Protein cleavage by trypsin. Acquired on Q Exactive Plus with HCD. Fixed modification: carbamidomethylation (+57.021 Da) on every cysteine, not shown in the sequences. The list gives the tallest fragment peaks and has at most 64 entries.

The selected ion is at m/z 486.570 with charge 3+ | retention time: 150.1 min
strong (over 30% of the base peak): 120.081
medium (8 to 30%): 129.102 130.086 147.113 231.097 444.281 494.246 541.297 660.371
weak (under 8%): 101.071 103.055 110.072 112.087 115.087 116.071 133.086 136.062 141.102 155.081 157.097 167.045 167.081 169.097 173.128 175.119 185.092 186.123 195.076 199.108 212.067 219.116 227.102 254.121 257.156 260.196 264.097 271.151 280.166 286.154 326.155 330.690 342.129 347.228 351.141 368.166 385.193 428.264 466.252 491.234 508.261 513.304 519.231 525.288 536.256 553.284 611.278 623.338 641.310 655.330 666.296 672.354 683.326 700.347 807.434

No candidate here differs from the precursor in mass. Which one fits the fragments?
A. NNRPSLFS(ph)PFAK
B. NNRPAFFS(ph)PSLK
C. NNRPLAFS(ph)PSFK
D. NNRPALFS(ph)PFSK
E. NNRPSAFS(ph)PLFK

The peptide is NNRPAFFS(ph)PSLK (B). How many b and y ions does each candidate match? 2 for A, 8 for B, 2 for C, 3 for D and 2 for E.

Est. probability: 0.99
Peak identities:
m/z 147.113: y1
m/z 260.196: y2
m/z 347.228: y3
m/z 444.281: y4
m/z 611.278: y5
m/z 385.193: b3
m/z 553.284: b5
m/z 700.347: b6
m/z 129.102: y1-H2O
m/z 130.086: y1-NH3
m/z 513.304: y5-H3PO4
m/z 257.156: y5-H3PO4^2
m/z 660.371: y6-H3PO4
m/z 330.690: y6-H3PO4^2
m/z 807.434: y7-H3PO4
m/z 623.338: y11-H3PO4^2
m/z 212.067: b2-NH3
m/z 368.166: b3-NH3
m/z 536.256: b5-NH3
m/z 683.326: b6-NH3
m/z 525.288: a5
m/z 672.354: a6
m/z 141.102: PA-CO internal
m/z 157.097: PS-CO internal
m/z 167.081: PS-H2O internal
m/z 169.097: PA internal
m/z 185.092: PS internal
m/z 271.151: NR internal
m/z 112.087: R-NH3 immonium
m/z 120.081: F immonium